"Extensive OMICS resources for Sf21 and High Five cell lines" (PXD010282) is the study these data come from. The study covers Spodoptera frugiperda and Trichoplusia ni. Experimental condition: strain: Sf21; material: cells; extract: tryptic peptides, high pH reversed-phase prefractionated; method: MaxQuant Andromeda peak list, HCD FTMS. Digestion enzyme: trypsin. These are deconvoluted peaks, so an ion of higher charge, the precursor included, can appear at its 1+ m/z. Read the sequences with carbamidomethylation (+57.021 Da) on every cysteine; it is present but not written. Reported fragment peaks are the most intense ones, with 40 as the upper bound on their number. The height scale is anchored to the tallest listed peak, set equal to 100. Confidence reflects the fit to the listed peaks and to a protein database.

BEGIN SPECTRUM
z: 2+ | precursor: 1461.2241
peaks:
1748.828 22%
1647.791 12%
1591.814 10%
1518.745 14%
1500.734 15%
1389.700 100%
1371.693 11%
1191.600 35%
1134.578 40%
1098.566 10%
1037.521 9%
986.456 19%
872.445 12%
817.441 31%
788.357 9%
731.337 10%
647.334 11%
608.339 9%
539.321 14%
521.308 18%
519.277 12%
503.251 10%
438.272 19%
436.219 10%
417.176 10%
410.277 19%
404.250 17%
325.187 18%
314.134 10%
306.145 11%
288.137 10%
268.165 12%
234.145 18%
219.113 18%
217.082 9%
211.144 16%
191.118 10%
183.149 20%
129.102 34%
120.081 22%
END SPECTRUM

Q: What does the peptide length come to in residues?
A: Its length is 29 residues.

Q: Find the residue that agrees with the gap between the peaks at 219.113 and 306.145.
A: A gap of 87.032 fits serine (S), residue mass 87.032.

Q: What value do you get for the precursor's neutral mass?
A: It is 2920.434 Da, since (m/z − 1.00728) × 2 gives that value.

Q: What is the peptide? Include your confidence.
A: FASEPLGGLTSLTEEPTGPGYGLQDGLKS (99%)

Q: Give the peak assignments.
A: {"y14": 1389.70, "y11": 1134.58, "y12": 1191.60, "y8": 817.44, "y17": 1748.83, "F immonium": 120.08, "internal PL-CO": 183.15, "internal PLGGL": 438.27, "y2": 234.15, "b2": 219.11, "internal PLGG": 325.19, "y4": 404.25, "internal PL": 211.14, "y15-H2O": 1500.73, "y15": 1518.75, "internal PLGGLT": 539.32, "b9": 872.45, "y5": 519.28, "internal PLG": 268.17, "y16": 1647.79, "y6": 647.33, "b3": 306.15, "y14-H2O": 1371.69, "internal SEP": 314.13, "a2": 191.12, "b3-H2O": 288.14, "b4-H2O": 417.18, "internal SE": 217.08, "y10": 1037.52}